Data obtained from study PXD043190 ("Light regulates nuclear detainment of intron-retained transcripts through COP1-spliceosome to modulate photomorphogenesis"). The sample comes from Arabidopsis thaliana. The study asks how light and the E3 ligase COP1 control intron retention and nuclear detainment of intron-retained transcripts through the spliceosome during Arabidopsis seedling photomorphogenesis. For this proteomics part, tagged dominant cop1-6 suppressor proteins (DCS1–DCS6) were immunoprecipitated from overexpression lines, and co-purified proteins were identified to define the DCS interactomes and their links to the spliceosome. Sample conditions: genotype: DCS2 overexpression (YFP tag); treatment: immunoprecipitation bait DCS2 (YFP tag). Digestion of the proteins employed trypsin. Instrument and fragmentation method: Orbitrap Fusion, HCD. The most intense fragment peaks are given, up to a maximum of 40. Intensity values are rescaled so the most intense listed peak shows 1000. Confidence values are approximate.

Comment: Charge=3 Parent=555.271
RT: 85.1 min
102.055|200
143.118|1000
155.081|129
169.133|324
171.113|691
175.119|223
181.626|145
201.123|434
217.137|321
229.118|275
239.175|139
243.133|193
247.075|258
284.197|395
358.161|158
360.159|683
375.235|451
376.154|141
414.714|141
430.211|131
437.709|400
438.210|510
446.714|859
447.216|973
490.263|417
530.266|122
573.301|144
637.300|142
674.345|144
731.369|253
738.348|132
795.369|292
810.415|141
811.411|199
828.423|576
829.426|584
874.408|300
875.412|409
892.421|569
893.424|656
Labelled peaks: 175.119 y1 +R | 375.235 y3 +SL | 490.263 y4 +D | 637.300 y5 +M(+15.99) | 738.348 y6 +T | 795.369 y7 +G | 892.421 y8 +P | 446.714 y8(2+) | 171.113 b2 +AV | 284.197 b3 +L | 530.266 b5 +MD | 573.301 y5-CH4SO | 674.345 y6-CH4SO | 731.369 y7-CH4SO | 828.423 y8-CH4SO | 874.408 y8-H2O | 414.714 y8-CH4SO(2+) | 437.709 y8-H2O(2+) | 143.118 a2 | 155.081 int PG | 201.123 int SL | 229.118 int DL | 243.133 int LE | 247.075 int MD | 358.161 int DLE | 360.159 int LMD | 102.055 imm E | 447.216 y8(2+) M+1 | 829.426 y8-CH4SO M+1
Possible sequences:
1) AVLMDLEPGTM(+15.99)DSLR, probability 0.65
2) AVLMDLEPGTM(+15.99)DSIR, probability 0.30